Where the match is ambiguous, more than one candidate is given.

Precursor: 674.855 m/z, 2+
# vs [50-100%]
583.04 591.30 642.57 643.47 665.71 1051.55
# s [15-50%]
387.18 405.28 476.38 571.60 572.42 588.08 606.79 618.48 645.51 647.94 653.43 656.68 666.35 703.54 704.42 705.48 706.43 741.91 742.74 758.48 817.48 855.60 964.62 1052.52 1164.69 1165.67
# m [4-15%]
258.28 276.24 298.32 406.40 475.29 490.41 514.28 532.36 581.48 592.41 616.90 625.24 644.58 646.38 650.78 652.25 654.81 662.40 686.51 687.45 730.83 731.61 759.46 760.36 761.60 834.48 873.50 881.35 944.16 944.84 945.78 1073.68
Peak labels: 258.28 y2-H2O, 276.24 y2, 298.32 b3, 405.28 y3, 476.38 y4, 514.28 b5-H2O, 532.36 b5, 583.04 y10^2, 591.30 y5, 592.41 y5+i, 618.48 y11^2, 645.51 b6, 646.38 b6+i, 665.71 prec-H2O^2, 704.42 y6, 758.48 b7, 759.46 b7+i, 817.48 y7, 855.60 b8-H2O, 873.50 b8, 964.62 y8, 1051.55 y9, 1052.52 y9+i, 1073.68 b10, 1164.69 y10, 1165.67 y10+i
ID: IALSM(ox)ILDAEEK (almost certain, 99%)
Mods: oxidation on M5 | Intensity explained: 52% | Bond coverage: 10 of 11 | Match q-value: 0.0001 | Observed mass: 1347.695 Da

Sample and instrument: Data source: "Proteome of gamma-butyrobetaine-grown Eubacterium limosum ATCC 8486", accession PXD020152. The material is from Eubacterium limosum. Digest: trypsin. The data come from Orbitrap Fusion. The fragment scans are low resolution (about ±0.5 m/z).